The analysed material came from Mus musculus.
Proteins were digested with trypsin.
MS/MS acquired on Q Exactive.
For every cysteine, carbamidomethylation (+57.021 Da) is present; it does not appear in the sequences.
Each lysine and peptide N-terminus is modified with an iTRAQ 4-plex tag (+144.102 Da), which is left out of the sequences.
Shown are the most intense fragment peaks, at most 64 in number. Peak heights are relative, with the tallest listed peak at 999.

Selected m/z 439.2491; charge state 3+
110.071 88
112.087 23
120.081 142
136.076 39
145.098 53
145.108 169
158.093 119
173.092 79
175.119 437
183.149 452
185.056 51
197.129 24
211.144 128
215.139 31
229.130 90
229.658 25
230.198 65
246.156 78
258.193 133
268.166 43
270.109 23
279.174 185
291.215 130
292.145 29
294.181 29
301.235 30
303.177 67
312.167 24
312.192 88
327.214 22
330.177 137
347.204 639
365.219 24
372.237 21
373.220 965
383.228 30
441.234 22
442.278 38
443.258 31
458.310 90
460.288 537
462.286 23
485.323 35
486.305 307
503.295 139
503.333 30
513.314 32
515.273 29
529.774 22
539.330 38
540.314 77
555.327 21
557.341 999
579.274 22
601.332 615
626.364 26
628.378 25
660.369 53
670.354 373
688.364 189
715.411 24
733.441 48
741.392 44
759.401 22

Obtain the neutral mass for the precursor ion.
1314.725 Da = 3 × (m/z − 1.00728).

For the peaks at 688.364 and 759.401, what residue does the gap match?
The match is alanine (A): gap 71.037, residue mass 71.037.

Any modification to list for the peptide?
Modifications to report: none.

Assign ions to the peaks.
557.341 [y5]; 373.220 [b2]; 347.204 [y3]; 601.332 [b4]; 460.288 [y4]; 183.149 [internal PI-CO]; 175.119 [y1]; 670.354 [b5-H2O]; 486.305 [b3]; 688.364 [b5]; 279.174 [y5++]; 145.108 [whole tag]; 330.177 [y3-NH3]; 258.193 [b1]; 211.144 [internal PI]; 158.093 [y1-NH3]; 458.310 [a3]; 229.130 [y2-NH3]; 312.192 [internal PIT]; 173.092 [internal TA]; 246.156 [y2]; 540.314 [y5-NH3]; 230.198 [a1]; 660.369 [a5]; 145.098 [internal TA-CO]; 741.392 [b6-H2O]; 442.278 [y4-H2O]; 539.330 [y5-H2O]; 443.258 [y4-NH3]; 215.139 [internal IT]; 383.228 [internal APIT]; 294.181 [internal PIT-H2O]; 628.378 [y6]; 715.411 [y7]; 197.129 [internal IT-H2O]; 112.087 [imm(R-NH3)]; 759.401 [b6]; 529.774 [y10++]

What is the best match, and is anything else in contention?
LDIDSAPITAR (99%)